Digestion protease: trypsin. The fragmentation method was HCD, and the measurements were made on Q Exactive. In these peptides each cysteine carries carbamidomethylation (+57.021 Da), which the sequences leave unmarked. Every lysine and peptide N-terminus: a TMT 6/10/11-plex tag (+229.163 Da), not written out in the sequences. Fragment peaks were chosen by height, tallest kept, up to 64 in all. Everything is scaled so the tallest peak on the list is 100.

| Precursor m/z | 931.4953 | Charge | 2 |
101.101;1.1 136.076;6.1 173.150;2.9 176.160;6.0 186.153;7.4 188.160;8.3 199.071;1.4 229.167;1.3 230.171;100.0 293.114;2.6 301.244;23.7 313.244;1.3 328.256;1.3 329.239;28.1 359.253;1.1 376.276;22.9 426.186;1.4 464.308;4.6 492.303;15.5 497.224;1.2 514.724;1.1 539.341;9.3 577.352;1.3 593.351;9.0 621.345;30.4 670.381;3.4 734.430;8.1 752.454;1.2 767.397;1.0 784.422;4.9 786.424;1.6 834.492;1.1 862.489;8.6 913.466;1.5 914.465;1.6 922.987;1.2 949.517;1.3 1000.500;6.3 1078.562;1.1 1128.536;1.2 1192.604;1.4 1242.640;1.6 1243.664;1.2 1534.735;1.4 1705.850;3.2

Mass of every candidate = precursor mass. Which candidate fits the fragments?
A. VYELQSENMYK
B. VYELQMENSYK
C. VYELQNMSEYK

The answer is VYELQSENMYK, option A. Series b and y, matched ions: 14 for A, 9 for B and 9 for C.

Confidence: firm, 99%
Explained peaks: imm Y at 136.076 | cleaved tag at 230.171 | internal YE at 293.114 | a1 at 301.244 | b1 at 329.239 | y1-NH3 at 359.253 | y1 at 376.276 | a2 at 464.308 | b2 at 492.303 | y2 at 539.341 | a3 at 593.351 | b3 at 621.345 | y3 at 670.381 | b4 at 734.430 | y4-NH3 at 767.397 | y4 at 784.422 | a5 at 834.492 | b5 at 862.489 | y5 at 913.466 | y5 iso1 at 914.465 | parent-NH3(2+) at 922.987 | b6 at 949.517 | y6 at 1000.500 | b7 at 1078.562 | b8 at 1192.604